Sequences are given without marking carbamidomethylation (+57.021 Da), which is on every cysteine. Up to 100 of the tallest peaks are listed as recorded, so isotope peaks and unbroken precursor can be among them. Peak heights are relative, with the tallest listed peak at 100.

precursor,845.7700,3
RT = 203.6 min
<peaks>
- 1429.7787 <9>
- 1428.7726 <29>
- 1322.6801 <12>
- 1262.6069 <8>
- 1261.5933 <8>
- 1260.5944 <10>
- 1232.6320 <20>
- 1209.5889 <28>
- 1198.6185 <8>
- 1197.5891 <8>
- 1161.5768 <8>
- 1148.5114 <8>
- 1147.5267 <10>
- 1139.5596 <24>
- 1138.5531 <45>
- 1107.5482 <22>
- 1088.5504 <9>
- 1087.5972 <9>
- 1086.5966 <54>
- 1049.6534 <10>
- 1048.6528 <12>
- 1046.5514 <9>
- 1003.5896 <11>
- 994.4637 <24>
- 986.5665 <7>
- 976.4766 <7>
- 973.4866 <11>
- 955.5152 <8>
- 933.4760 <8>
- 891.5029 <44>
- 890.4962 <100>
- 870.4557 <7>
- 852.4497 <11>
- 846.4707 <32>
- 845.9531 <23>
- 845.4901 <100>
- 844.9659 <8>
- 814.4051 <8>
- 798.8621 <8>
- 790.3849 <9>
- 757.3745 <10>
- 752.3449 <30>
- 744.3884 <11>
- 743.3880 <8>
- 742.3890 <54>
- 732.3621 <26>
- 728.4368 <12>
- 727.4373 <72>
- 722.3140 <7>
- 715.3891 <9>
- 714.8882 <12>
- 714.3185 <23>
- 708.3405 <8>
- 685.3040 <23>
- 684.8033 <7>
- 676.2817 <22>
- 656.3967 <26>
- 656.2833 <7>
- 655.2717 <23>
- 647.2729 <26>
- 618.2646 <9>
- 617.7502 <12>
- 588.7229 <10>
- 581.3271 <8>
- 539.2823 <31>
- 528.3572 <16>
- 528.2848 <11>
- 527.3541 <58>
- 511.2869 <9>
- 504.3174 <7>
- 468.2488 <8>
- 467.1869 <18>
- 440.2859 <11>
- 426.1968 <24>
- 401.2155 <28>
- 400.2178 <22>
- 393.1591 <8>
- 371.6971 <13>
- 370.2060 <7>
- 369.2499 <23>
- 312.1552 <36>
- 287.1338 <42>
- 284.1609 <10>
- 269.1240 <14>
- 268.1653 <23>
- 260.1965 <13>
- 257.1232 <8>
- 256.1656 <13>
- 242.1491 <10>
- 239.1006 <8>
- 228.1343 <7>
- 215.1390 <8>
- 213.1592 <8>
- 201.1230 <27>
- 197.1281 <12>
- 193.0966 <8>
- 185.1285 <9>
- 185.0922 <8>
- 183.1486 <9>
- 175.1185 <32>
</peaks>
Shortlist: {"ASQIQGFFDIPVDNLYAEPAVLK": "good"}
Modifications: none; Mass error: -6.9 ppm; Cleavages seen: 11 of 22; Species: Homo sapiens; Neutral mass: 2534.288 Da; Residues whose order the peaks leave open: A1-Q3, Q5-F7, F8-D9, P11-N14, P19-V21, L22-K23
Labelled peaks: y2 = 260.1965; internal PAV = 268.1653; b3-H2O = 269.1240; b3 = 287.1338; internal PVD = 312.1552; internal QIQ = 370.2060; b4 = 400.2178; internal PVDN = 426.1968; y5 = 527.3541; y5 iso1 = 528.3572; internal PVDNL = 539.2823; y6 = 656.3967; y13^2 = 714.8882; y13^2 iso1 = 715.3891; y7 = 727.4373; y7 iso1 = 728.4368; b7 = 732.3621; y8 = 890.4962; y8 iso1 = 891.5029; y9-NH3 = 986.5665; b9 = 994.4637; y9 = 1003.5896; b10 = 1107.5482; y13 = 1428.7726; y13 iso1 = 1429.7787

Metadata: The analysed material came from Homo sapiens. Sample details: material: cultured cells; medium: RPMI 1640 with 10% fetal calf serum. Note that fragmentation was by HCD.